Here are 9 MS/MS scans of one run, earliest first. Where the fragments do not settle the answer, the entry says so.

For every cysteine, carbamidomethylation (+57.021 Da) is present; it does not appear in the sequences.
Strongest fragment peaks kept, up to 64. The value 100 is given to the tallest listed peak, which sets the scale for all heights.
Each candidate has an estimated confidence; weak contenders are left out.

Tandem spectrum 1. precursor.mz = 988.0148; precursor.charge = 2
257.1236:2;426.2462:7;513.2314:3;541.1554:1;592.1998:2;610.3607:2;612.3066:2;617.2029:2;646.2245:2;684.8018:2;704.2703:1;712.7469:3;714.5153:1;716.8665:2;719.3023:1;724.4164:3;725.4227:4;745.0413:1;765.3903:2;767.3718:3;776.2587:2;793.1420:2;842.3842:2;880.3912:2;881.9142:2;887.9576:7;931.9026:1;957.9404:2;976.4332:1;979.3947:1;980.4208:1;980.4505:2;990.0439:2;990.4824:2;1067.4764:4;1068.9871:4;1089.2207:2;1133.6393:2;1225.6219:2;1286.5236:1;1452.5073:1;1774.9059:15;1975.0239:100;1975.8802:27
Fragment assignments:
426.2462 → y(4)
610.3607 → y(6)
842.3842 → b(8)
887.9576 → y(19)²⁺
1133.6393 → y(13)
1774.9059 → y(19)
1975.0239 → prec
Match: TVPDDGKEPAGAAGVALPPGR
Assignment confidence: strong
Precursor mass error: -1.0 ppm | Protein's organism: Caulobacter vibrioides

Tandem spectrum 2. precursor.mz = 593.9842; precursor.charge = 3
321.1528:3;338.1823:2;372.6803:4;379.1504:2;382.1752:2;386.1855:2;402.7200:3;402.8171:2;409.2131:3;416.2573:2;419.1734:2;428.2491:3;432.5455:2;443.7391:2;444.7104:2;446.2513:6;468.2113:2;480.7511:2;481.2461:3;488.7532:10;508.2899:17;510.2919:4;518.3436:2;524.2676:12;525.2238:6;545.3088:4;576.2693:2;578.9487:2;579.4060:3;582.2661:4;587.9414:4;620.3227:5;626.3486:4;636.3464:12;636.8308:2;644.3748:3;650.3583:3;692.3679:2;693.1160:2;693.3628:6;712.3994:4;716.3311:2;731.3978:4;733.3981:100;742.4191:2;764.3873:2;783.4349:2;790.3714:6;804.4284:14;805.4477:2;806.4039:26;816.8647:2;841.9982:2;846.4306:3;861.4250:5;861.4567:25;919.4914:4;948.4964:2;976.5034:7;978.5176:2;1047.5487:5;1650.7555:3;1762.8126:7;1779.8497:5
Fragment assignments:
321.1528 → y(2)-NH3
338.1823 → y(2)
402.7200 → y(7)²⁺
409.2131 → y(3)
428.2491 → internal-KVEA
488.7532 → b(9)²⁺
508.2899 → y(4)
524.2676 → b(10)²⁺
636.3464 → y(5)
636.8308 → b(12)²⁺
692.3679 → b(6)
733.3981 → y(6)
804.4284 → y(7)
806.4039 → b(7)
861.4567 → y(8)
919.4914 → b(8)
976.5034 → b(9)
1047.5487 → b(10)
Match: TYKVEANIGAPQVAYR
Assignment confidence: very strong
Precursor mass error: -0.4 ppm | Protein's organism: Caulobacter vibrioides

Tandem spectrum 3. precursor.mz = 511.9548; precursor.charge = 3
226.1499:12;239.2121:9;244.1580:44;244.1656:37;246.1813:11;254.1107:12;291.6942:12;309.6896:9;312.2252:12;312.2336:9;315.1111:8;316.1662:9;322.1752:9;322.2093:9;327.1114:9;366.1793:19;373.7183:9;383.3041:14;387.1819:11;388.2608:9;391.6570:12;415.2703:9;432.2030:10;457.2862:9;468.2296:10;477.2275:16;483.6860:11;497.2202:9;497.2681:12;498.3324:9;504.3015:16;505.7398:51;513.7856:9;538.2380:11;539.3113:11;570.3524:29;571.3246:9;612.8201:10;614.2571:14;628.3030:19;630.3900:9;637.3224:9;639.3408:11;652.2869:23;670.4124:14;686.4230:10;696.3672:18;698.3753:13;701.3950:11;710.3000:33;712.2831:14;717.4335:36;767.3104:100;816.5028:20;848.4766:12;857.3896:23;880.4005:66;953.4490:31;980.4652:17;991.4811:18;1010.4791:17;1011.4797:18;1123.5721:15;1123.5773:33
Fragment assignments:
244.1656 → y(2)
312.2252 → b(3)
468.2296 → y(8)-H2O²⁺
477.2275 → y(8)²⁺
497.2202 → y(9)-NH3²⁺
505.7398 → y(9)²⁺
696.3672 → y(6)
953.4490 → y(8)
1010.4791 → y(9)
1011.4797 → y(9)+i
1123.5721 → y(10)
Match: LVVVIGPCSIHDPK
Assignment confidence: strong
Precursor mass error: +2.7 ppm | Protein's organism: Caulobacter vibrioides

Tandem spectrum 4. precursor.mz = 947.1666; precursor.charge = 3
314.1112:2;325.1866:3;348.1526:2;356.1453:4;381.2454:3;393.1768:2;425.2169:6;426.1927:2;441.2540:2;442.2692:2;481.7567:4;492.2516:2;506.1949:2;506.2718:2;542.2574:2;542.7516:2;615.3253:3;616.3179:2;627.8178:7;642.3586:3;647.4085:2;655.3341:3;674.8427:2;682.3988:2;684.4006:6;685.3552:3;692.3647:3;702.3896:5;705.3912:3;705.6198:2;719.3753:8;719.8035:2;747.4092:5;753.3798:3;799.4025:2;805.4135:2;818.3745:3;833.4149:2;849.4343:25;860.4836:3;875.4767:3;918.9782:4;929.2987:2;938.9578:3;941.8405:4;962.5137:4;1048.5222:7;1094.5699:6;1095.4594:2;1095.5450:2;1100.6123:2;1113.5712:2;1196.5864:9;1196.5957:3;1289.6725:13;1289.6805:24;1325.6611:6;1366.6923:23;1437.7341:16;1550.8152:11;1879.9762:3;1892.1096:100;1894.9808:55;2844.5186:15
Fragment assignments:
425.2169 → y(9)²⁺
441.2540 → internal-LPVM
481.7567 → y(10)²⁺
615.3253 → y(7)
655.3341 → b(12)²⁺
674.8427 → b(13)-H2O²⁺
719.3753 → b(14)²⁺
849.4343 → y(9)
962.5137 → y(10)
1196.5864 → b(11)
1289.6805 → y(13)
1366.6923 → b(13)
1437.7341 → b(14)
1550.8152 → b(15)
Match: LPEATRNDLDAIGALPVMLPHGASAGPR
Assignment confidence: strong
Precursor mass error: -1.1 ppm | Protein's organism: Caulobacter vibrioides

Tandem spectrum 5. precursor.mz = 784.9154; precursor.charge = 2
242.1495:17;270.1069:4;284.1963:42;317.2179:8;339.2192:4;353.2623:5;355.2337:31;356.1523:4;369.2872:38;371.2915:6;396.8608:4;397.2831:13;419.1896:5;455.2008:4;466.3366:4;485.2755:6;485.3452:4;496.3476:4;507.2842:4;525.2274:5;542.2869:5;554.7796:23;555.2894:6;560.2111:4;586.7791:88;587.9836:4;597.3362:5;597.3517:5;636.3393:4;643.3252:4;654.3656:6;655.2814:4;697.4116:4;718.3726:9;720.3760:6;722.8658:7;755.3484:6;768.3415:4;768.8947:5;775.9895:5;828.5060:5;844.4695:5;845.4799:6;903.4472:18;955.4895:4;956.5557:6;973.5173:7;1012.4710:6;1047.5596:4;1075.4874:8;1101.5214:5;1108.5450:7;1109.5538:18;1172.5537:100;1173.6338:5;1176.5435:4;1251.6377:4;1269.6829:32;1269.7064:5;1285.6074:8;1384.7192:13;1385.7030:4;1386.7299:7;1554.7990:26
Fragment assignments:
270.1069 → internal-PGD
284.1963 → b(3)
369.2872 → a(4)
397.2831 → b(4)
554.7796 → y(11)-CH4SO²⁺
586.7791 → y(11)²⁺
643.3252 → y(12)²⁺
718.3726 → y(5)
903.4472 → y(8)
1075.4874 → y(10)
1172.5537 → y(11)
Match: LGLIPGDGGAWLM(+15.99)PR
Assignment confidence: strong
Precursor mass error: -1.2 ppm | Protein's organism: Caulobacter vibrioides

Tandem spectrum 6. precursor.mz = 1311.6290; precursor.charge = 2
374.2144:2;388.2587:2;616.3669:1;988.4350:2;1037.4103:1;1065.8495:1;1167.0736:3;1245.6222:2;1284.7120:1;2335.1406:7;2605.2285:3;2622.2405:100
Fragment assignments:
388.2587 → y(4)
616.3669 → y(6)
1037.4103 → b(10)
1167.0736 → y(22)²⁺
1245.6222 → y(12)
2622.2405 → prec
Match: ASMPGMM(+15.99)DTVLNLGLNDETVEGLAK
Assignment confidence: very weak
Also possible: ASMPGM(+15.99)MDTVLNLGLNDETVEGLAK (very weak)

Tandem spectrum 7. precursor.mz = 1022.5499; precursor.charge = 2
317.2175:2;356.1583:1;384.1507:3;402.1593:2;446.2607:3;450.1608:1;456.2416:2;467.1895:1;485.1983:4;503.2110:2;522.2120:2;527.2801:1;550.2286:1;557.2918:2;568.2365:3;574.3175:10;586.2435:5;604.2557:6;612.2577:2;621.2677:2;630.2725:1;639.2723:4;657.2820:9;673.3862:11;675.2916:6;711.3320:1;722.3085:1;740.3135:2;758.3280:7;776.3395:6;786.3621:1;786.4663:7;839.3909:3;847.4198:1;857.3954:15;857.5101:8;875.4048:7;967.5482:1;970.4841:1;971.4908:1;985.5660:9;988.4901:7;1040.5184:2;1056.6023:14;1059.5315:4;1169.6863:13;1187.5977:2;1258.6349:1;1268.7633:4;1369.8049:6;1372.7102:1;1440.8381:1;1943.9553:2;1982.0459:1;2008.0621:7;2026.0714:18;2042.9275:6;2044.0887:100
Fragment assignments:
317.2175 → y(3)
384.1507 → b(5)-H2O
402.1593 → b(5)
446.2607 → y(4)
485.1983 → b(6)-H2O
503.2110 → b(6)
557.2918 → y(5)-NH3
574.3175 → y(5)
586.2435 → b(7)-H2O
604.2557 → b(7)
657.2820 → b(8)-H2O
673.3862 → y(6)
675.2916 → b(8)
758.3280 → b(9)-H2O
776.3395 → b(9)
786.4663 → y(7)
857.3954 → b(10)-H2O
857.5101 → y(8)
875.4048 → b(10)
967.5482 → y(9)-H2O
970.4841 → b(11)-H2O
971.4908 → b(11)-H2O+i
985.5660 → y(9)
988.4901 → b(11)
1056.6023 → y(10)
1059.5315 → b(12)
1169.6863 → y(11)
1187.5977 → b(13)
1258.6349 → b(14)
1268.7633 → y(12)
1369.8049 → y(13)
1440.8381 → y(14)
2044.0887 → prec
Match: AGDGTTTATVLAQAIVQEGLK
Assignment confidence: very strong
Precursor mass error: +0.2 ppm | Protein's organism: Caulobacter vibrioides

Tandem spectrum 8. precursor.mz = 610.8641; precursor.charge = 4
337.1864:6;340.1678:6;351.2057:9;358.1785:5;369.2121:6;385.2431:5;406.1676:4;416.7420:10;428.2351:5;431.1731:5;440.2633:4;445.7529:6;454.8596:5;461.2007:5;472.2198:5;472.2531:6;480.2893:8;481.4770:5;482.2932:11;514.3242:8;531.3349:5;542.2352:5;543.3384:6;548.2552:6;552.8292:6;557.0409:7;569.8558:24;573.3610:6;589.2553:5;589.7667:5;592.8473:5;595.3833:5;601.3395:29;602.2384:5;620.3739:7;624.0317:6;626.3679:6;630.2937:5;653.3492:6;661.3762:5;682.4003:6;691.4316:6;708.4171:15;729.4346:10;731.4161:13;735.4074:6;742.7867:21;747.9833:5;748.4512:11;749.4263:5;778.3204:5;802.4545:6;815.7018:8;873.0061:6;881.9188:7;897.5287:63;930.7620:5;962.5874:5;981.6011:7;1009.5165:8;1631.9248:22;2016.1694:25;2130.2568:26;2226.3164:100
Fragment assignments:
369.2121 → internal-PIGT
385.2431 → internal-IGTI
482.2932 → b(5)
569.8558 → y(11)²⁺
595.3833 → internal-PIGTII
601.3395 → y(6)
682.4003 → y(13)-NH3²⁺
708.4171 → b(13)²⁺
729.4346 → y(7)
742.7867 → y(21)³⁺
873.0061 → y(16)²⁺
897.5287 → y(9)
1631.9248 → y(15)
2016.1694 → y(19)
2226.3164 → y(21)
Match: TLPIGTIIHNIELKPAKGGQIAR
Assignment confidence: strong
Precursor mass error: -2.2 ppm | Protein's organism: Caulobacter vibrioides

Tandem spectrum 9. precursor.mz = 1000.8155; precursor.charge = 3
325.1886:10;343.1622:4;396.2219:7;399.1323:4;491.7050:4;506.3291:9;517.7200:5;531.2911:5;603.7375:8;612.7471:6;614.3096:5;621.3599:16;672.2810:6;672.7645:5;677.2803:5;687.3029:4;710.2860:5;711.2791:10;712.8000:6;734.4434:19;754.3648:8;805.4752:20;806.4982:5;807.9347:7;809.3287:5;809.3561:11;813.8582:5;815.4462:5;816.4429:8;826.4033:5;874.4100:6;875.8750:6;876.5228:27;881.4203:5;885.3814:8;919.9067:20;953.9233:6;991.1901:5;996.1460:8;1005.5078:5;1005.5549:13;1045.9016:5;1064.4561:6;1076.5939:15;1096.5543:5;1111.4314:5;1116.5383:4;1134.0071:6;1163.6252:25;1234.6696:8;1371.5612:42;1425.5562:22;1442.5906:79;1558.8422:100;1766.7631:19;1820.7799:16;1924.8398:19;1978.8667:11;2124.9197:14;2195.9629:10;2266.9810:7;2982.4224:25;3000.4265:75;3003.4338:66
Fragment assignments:
325.1886 → internal-PNL
343.1622 → internal-AEAA
396.2219 → internal-APNL
506.3291 → y(4)
603.7375 → b(13)-H2O²⁺
612.7471 → b(13)²⁺
621.3599 → y(5)
677.2803 → b(14)-H2O²⁺
710.2860 → b(7)
712.8000 → b(15)-H2O²⁺
734.4434 → y(6)
805.4752 → y(7)
809.3561 → b(8)
815.4462 → y(16)²⁺
876.5228 → y(8)
953.9233 → b(20)-H2O²⁺
1005.5549 → y(9)
1076.5939 → y(10)
1096.5543 → y(22)²⁺
1134.0071 → b(24)²⁺
1163.6252 → y(11)
1234.6696 → y(12)
1371.5612 → b(14)
1425.5562 → b(15)-NH3
1442.5906 → b(15)
1558.8422 → y(15)
1766.7631 → b(18)
1820.7799 → b(19)-NH3
1924.8398 → b(20)
1978.8667 → b(21)-NH3
2124.9197 → b(22)
2195.9629 → b(23)
2266.9810 → b(24)
3000.4265 → prec
Match: DAGHNTNVGDEGGFAPNLASAEAALDFIVK
Assignment confidence: strong
Precursor mass error: -0.5 ppm | Protein's organism: Caulobacter vibrioides

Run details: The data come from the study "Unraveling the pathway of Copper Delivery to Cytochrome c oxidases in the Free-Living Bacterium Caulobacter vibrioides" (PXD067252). Sample organism: Caulobacter vibrioides NA1000. The proteins had been digested by trypsin. Which instrument? timsTOF Pro.